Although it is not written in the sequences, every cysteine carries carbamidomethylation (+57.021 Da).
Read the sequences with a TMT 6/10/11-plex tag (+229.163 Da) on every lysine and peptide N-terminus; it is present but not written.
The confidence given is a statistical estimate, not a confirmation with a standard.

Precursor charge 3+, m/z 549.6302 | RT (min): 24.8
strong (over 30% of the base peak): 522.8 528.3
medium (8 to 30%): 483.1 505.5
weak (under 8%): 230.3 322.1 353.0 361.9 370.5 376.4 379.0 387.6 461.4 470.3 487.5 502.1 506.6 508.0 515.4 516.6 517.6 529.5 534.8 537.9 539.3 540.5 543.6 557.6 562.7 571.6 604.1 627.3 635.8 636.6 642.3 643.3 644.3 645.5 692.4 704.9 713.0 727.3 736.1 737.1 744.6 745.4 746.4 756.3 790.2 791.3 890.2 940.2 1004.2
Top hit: ATLEM[+15.9949]VN[+0.9840]HEK
Conf.: 0.75
Competing matches: ATLEM[+15.9949]VNHEK selected as M+1 - 0.10
Precursor neutral mass: 1645.869 Da
Interpreted peaks for the first candidate: 502.1: y6(2+), 505.5: y2, 506.6: y2 iso1, 515.4: b3, 642.3: y3, 643.3: y3 iso1, 644.3: b4, 645.5: b4 iso1, 791.3: b5

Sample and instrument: The biological material was derived from Homo sapiens. The sample: run type: fraction series; material: hiPSC-derived pancreatic endocrine cells and adult pancreatic islets (mixed in TMT pool); extract: basic pH reversed-phase peptide fraction. Digested with trypsin. The peptide ions were fragmented by CID; the mass spectrometer was Orbitrap Fusion. Fragment masses are of low resolution, good to about 0.5 m/z.